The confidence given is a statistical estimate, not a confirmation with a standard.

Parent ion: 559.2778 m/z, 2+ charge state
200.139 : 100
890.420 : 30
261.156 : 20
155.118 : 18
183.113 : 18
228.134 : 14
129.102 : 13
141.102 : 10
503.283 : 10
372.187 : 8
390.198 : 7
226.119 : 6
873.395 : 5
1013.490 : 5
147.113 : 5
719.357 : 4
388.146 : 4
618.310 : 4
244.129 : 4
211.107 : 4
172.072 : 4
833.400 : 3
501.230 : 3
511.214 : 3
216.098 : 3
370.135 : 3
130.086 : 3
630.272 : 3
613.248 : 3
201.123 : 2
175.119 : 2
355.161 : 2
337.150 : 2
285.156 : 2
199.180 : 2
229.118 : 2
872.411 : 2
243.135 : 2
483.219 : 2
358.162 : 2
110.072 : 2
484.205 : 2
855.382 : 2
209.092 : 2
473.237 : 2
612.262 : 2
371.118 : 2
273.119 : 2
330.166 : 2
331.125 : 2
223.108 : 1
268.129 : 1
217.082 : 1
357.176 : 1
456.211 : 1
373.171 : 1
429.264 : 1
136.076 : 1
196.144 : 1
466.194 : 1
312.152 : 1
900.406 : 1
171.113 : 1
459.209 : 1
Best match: NIGNTDLENK, probability 99%
Formula: C45H76N14O19 | Monoisotopic mass: 1116.5411 Da | Precursor error: -0.1 ppm | Share of listed intensity explained: 72% | Observed mass: 1116.541 Da | Residues the ladder does not order: N1-I2
What each peak is: 129.102 [y1-H2O]; 130.086 [y1-NH3]; 147.113 [y1]; 171.113 [int. IG]; 172.072 [int. GN]; 200.139 [a2]; 201.123 [int. DL-CO]; 211.107 [b2-NH3]; 216.098 [int. NT]; 217.082 [int. TD]; 228.134 [b2]; 229.118 [int. DL]; 243.135 [int. LE]; 244.129 [y2-NH3]; 261.156 [y2]; 268.129 [b3-NH3]; 273.119 [int. GNT]; 285.156 [b3]; 330.166 [int. TDL]; 331.125 [int. NTD]; 357.176 [int. LEN]; 358.162 [int. DLE]; 372.187 [y3-H2O]; 373.171 [y3-NH3]; 388.146 [int. GNTD]; 390.198 [y3]; 459.209 [int. TDLE]; 483.219 [b5-NH3]; 503.283 [y4]; 618.310 [y5]; 719.357 [y6]; 833.400 [y7]; 872.411 [y8-H2O]; 873.395 [y8-NH3]; 890.420 [y8]

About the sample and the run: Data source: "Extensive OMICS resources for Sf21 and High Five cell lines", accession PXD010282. Organisms in this study: Spodoptera frugiperda and Trichoplusia ni. Sample conditions: strain: Sf21; material: cells; extract: tryptic peptides, high pH reversed-phase prefractionated; method: MaxQuant Andromeda peak list, HCD FTMS. Digestion enzyme: trypsin. Charge deconvolution was applied to those fragments whose charge was readable.